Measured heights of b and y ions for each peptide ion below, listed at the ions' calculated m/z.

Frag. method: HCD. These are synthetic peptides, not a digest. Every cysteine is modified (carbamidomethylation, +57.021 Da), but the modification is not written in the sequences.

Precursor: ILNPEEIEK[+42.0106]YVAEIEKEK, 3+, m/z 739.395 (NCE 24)
227.175	29	b2
341.218	18	b3
554.798	1	y9++
704.372	1	y11++
760.914	2	y12++
775.420	2	y6
825.435	3	y13++
846.457	4	y7
889.957	3	y14++
938.483	100	b8
945.525	2	y8
995.504	84	y16++
1052.046	13	y17++
1108.589	3	y9

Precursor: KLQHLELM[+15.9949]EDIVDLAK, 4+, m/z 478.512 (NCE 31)
147.113	21	y1
218.150	27	y2
242.186	1	b2
273.168	7	y5++
329.710	2	y6++
331.234	24	y3
337.188	3	b8+++
370.245	6	b3
375.219	15	b6++
380.202	6	b9+++
431.761	37	b7++
446.261	74	y4
505.279	56	b8++
507.304	9	b4
545.329	100	y5
569.800	26	b9++
620.388	8	b5
627.313	79	b10++
658.413	30	y6
683.855	7	b11++
749.430	14	b6
773.440	5	y7
862.515	12	b7
1009.550	2	b8
1253.620	1	b10

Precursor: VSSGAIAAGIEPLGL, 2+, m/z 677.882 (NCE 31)
132.102	14	y1
187.108	3	b2
189.123	28	y2
302.207	10	y3
399.260	100	y4
402.198	10	b5
515.282	10	b6
528.303	13	y5
586.320	8	b7
657.357	8	b8
698.408	3	y7
714.378	13	b9
769.445	6	y8
827.462	8	b10
840.483	4	y9
956.505	17	b11
1024.604	2	y11
1053.557	1	b12

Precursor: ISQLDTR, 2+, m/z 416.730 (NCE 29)
175.119	8	y1
201.123	11	b2
276.167	68	y2
329.182	3	b3
391.194	15	y3
504.278	28	y4
557.293	1	b5
632.336	40	y5
719.368	100	y6

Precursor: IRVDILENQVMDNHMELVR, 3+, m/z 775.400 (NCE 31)
175.119	44	y1
270.192	8	b2
274.187	8	y2
355.732	5	b6++
369.261	2	b3
387.271	24	y3
392.710	29	y6++
420.253	12	b7++
449.732	19	y7++
477.274	24	b8++
484.288	38	b4
507.245	14	y8++
516.314	30	y4
541.304	32	b9++
572.766	28	y9++
590.838	6	b10++
597.372	56	b5
622.300	14	y10++
647.354	56	y5
686.329	2	y11++
710.456	67	b6
713.872	2	b12++
743.350	6	y12++
784.413	28	y6
807.872	3	y13++
839.499	73	b7
864.414	4	y14++
898.456	34	y7
904.943	4	b15++
953.541	46	b8
969.464	14	b16++
1013.483	58	y8
1026.006	6	b17++
1075.540	3	b18++
1081.600	52	b9
1144.524	100	y9
1180.668	16	b10
1243.592	28	y10
1311.709	5	b11
1371.651	4	y11
1426.736	13	b12
1485.694	2	y12
1540.779	9	b13